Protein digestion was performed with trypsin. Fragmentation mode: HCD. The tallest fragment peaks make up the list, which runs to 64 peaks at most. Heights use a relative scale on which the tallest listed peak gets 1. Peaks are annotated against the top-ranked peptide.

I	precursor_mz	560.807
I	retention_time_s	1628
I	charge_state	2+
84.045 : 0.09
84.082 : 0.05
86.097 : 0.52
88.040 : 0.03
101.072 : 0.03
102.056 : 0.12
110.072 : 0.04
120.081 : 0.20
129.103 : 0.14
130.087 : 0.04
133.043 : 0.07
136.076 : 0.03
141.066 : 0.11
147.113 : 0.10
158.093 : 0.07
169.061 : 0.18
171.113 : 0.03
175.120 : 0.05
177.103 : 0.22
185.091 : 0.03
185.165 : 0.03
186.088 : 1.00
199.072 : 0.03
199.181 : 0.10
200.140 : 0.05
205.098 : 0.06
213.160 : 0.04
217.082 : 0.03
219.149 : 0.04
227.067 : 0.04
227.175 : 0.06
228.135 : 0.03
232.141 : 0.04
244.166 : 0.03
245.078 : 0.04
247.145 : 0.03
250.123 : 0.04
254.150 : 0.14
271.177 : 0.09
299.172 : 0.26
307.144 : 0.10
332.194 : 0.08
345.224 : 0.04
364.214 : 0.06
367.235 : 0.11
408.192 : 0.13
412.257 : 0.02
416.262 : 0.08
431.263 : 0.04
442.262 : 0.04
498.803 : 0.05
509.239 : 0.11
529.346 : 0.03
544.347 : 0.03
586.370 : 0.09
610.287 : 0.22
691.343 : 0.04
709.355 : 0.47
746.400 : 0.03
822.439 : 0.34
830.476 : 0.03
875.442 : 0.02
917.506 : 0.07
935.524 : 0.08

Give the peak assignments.
y1: 147.113
y2: 250.123
y3: 307.144
y4: 408.192
y5: 509.239
y6: 610.287
y7: 709.355
y8: 822.439
y9: 935.524
b2: 186.088
b3: 299.172
b4: 412.257
y1-H2O: 129.103
y1-NH3: 130.087
y7-H2O: 691.343
y9-H2O: 917.506
b2-NH3: 169.061
a2: 158.093
a3: 271.177
internal IV-CO: 185.165
internal II-CO: 199.181
internal NI-CO: 200.140
internal IV: 213.160
internal II: 227.175
internal NI: 228.135
immonium K-NH3: 84.082
immonium L/I: 86.097

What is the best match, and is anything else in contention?
ANIIVTTTGCK
ID confidence: 99%

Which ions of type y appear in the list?
y1, y2, y3, y4, y5, y6, y7, y8 and y9.